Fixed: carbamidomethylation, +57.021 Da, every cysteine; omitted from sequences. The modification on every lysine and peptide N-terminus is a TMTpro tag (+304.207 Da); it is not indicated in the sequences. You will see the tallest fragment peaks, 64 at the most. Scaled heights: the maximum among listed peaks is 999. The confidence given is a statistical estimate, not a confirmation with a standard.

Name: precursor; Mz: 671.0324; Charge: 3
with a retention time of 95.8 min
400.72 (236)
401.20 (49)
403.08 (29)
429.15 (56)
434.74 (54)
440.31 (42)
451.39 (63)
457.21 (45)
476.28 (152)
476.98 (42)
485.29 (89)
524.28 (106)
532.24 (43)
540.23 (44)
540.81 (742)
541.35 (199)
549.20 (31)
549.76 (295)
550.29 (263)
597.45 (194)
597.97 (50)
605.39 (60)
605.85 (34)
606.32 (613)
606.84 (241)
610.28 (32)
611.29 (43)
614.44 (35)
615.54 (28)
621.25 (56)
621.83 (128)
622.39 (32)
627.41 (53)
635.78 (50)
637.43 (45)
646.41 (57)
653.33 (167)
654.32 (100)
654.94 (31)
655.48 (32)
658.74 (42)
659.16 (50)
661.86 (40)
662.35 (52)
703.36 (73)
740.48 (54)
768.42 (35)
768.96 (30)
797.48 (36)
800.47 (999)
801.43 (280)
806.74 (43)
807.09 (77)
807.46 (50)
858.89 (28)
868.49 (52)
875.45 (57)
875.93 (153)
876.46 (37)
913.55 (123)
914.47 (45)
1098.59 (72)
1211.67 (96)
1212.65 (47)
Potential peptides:
1. MFTLATELPGGIDSVR	good
Modified residues: only the fixed ones; Formula: C83[13C]7H148N20[15N]2O27S; Theoretical neutral mass: 2010.0781 Da; Mass error: -1.3 ppm; Backbone bonds with an ion: 8 of 15; Protein match: N-acetylglucosamine-6-phosphate deacetylase (KY5_3681, A0A291QAH9); Species: Streptomyces formicae; Precursor neutral mass: 2010.075 Da; Residues whose order the peaks leave open: M1-L4, G11-I12, D13-R16
Annotation:
476.28 y4
646.41 y6
703.36 y7
800.47 y8
400.72 y8++
913.55 y9
797.48 b4
868.49 b5
485.29 b6++
1098.59 b7
1211.67 b8
606.32 b8++
654.94 b9++
768.42 b12++
597.45 b8-H2O++
801.43 y8 iso1
914.47 y9 iso1
1212.65 b8 iso1

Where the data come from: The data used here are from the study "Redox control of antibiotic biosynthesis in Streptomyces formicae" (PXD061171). Taxon: Streptomyces formicae. The sample: material: whole-cell biomass; medium: SFM agar; time: 5 days growth. Proteolytic enzyme: trypsin. Data were collected with CID fragmentation on Orbitrap Eclipse. The fragment scans are low resolution (about ±0.5 m/z).